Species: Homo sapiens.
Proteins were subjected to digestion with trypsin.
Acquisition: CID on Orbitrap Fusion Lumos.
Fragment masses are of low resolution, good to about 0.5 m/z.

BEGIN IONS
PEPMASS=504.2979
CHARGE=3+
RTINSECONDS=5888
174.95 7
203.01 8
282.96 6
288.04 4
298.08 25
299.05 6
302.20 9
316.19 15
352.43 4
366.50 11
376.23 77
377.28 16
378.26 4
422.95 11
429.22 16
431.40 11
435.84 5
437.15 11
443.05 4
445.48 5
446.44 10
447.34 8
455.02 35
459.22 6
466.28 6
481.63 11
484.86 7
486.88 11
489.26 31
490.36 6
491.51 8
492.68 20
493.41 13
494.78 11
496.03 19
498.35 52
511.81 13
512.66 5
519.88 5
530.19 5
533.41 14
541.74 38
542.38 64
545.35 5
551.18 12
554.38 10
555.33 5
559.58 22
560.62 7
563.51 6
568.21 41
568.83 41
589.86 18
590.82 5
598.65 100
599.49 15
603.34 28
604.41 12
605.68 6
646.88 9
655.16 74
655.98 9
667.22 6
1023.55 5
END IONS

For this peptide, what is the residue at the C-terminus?
K = lysine.

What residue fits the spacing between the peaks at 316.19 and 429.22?
Here the gap is 113.03, a match for leucine or isoleucine (L/I) with its residue mass of 113.08.

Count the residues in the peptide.
The peptide is 11 residues long.

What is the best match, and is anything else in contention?
DSLLTHIQNLK[TMT6plex]
Chance of being right: 99%

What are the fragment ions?
- 174.95: a2
- 203.01: b2
- 288.04: a3
- 298.08: b3-18
- 302.20: y3^2+
- 316.19: b3
- 376.23: y1
- 377.28: y1 iso1
- 422.95: y5^2+
- 429.22: b4
- 437.15: y9^3+
- 455.02: b8^2+
- 489.26: y2
- 490.36: y2 iso1
- 491.51: y6^2+
- 498.35: prec-18^3+
- 511.81: b9^2+
- 530.19: b5
- 541.74: y7^2+
- 568.21: b10^2+
- 589.86: y8-17^2+ or y8-18^2+
- 598.65: y8^2+
- 603.34: y3
- 604.41: y3 iso1
- 655.16: y9^2+
- 667.22: b6

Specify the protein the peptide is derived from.
Transportin-3 (TNPO3, Q9Y5L0), residues 88 to 98.

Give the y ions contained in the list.
y1, y2, y3, y5, y6, y7, y8 and y9.

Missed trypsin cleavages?
No.